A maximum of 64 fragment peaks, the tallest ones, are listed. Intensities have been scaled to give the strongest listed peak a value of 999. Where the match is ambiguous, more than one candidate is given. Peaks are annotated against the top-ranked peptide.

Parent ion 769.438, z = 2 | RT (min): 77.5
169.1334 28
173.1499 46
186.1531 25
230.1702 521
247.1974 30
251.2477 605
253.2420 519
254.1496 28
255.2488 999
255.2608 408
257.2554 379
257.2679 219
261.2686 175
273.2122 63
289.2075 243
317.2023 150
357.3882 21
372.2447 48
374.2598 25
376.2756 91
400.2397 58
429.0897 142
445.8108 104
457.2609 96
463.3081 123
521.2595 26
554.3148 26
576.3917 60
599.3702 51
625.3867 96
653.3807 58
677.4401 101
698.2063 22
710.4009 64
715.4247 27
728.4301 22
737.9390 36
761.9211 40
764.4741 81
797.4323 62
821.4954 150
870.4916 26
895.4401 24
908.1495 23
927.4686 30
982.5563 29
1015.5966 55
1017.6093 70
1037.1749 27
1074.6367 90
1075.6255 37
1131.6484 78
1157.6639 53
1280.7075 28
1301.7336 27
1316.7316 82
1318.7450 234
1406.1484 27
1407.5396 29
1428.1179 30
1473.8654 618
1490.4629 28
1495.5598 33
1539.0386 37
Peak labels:
| m/z | ion |
|---|---|
| 230.1702 | intact tag |
| 289.2075 | a1 |
| 317.2023 | b1 |
| 376.2756 | y1 |
| 400.2397 | b2-CH4SO |
| 457.2609 | b3-CH4SO |
| 463.3081 | y2 |
| 521.2595 | b3 |
| 554.3148 | b4-CH4SO |
| 576.3917 | y3 |
| 653.3807 | b5-CH4SO |
| 677.4401 | y4 |
| 710.4009 | b6-CH4SO |
| 764.4741 | y5 |
| 797.4323 | b7-CH4SO |
| 821.4954 | y6 |
| 1017.6093 | y8 |
| 1074.6367 | y9 |
Putative peptide: (tmt)-SM(ox)GPVGSTLSK(tmt) (0.99)
Modified residues: a TMT 6/10/11-plex tag on the N-terminus, oxidation on M2 and a TMT 6/10/11-plex tag on K11 | Organism: Cyprinodon variegatus | Measured neutral mass: 1536.861 Da | Order taken from the database: P4-V5

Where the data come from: In terms of species, the sample is from Cyprinodon variegatus. Protein cleavage by trypsin. MS/MS acquired on LTQ Orbitrap Elite.